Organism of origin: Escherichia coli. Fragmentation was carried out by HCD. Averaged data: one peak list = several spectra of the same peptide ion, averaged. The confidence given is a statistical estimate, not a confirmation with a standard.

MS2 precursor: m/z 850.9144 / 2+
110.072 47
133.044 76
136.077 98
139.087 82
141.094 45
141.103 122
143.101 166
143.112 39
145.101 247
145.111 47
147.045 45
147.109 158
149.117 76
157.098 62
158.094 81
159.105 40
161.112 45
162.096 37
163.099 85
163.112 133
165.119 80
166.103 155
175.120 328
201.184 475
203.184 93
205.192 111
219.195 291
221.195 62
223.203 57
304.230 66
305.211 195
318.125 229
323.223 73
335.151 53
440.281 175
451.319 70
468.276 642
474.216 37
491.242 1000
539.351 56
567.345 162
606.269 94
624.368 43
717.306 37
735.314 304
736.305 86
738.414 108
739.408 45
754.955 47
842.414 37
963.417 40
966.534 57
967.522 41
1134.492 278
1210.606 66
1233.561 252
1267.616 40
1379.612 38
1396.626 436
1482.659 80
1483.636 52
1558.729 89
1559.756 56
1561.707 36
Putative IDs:
  [+304.2054]-YVGNIDEDGVC[+57.0215]R	99%
Modifications: an iTRAQ 8-plex tag on the N-terminus and carbamidomethylation on C11
Share of listed intensity explained: 56%
Backbone bonds with an ion: 10 of 11
Organism: Escherichia coli
Order not fixed by the main ion series: I5-D6
Peaks accounted for: 133.044 Imm-C(cam) | 136.077 Imm-Y | 157.098 internal-VG | 158.094 y1-NH3+ | 175.120 y1+ | 305.211 cleaved tag | 318.125 y2-NH3+ | 335.151 y2+ | 440.281 a1+ | 468.276 b1+ | 474.216 y4-NH3+ | 491.242 y4+ | 539.351 a2+ | 567.345 b2+ | 606.269 y5+ | 624.368 b3+ | 717.306 y6-H2O+ | 735.314 y6+ | 736.305 y6+ iso1 | 738.414 b4+ | 739.408 b4+ iso1 | 842.414 p-NH3++ | 963.417 y8+ | 966.534 b6+ | 967.522 b6+ iso1 | 1134.492 y10+ | 1210.606 b8+ | 1233.561 y11+ | 1267.616 b9+